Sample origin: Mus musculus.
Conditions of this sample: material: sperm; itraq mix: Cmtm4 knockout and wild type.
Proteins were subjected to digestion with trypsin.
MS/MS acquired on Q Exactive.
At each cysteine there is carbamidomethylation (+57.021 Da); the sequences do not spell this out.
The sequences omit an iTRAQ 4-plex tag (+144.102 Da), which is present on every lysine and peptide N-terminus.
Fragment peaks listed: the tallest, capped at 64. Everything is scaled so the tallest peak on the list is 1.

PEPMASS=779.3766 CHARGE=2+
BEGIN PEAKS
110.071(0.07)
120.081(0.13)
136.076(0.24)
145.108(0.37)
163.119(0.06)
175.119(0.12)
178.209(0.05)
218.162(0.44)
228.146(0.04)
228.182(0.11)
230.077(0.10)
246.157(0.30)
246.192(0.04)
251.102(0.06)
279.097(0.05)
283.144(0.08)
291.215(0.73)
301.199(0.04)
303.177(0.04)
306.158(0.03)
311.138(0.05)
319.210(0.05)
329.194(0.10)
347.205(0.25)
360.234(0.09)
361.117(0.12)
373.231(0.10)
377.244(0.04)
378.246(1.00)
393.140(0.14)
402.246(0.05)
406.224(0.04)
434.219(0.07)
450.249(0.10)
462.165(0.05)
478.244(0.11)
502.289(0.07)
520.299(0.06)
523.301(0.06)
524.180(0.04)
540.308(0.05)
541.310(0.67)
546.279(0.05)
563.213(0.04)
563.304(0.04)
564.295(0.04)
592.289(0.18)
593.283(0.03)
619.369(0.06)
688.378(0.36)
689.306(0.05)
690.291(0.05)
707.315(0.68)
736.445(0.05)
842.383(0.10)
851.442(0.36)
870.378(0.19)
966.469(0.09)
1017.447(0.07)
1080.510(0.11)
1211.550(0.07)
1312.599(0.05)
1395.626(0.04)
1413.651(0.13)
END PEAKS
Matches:
1. TTMNDYFYSK 0.99
Molecular formula: C65[13C]6H104N14[15N]2O21S
Monoisotopic mass: 1556.7425 Da
Error: -2.4 ppm
Bonds covered: 9 of 9
From protein: Stabilizer of axonemal microtubules 5 (Saxo5, G3XA23)
Location: 281-290
Order not fixed by the main ion series: none
What each peak is: 378.246 (y2), 291.215 (y1), 707.315 (b5), 541.310 (y3), 218.162 (a1), 145.108 (intact tag), 688.378 (y4), 851.442 (y5), 246.157 (b1), 347.205 (b2), 136.076 (imm(Y)), 870.378 (b6), 592.289 (b4), 393.140 (internal NDY), 120.081 (imm(F)), 361.117 (internal MND), 478.244 (b3), 1080.510 (y7), 842.383 (a6), 230.077 (internal ND), 450.249 (a3), 329.194 (b2-H2O), 360.234 (y2-H2O), 966.469 (y6), 283.144 (internal YF-CO), 1211.550 (y8), 1017.447 (b7), 251.102 (internal YS), 523.301 (y3-H2O), 279.097 (internal DY), 311.138 (internal YF), 1312.599 (y9), 690.291 (b5-NH3), 462.165 (internal TMND), 689.306 (b5-H2O), 319.210 (a2), 564.295 (a4), 524.180 (internal MNDY)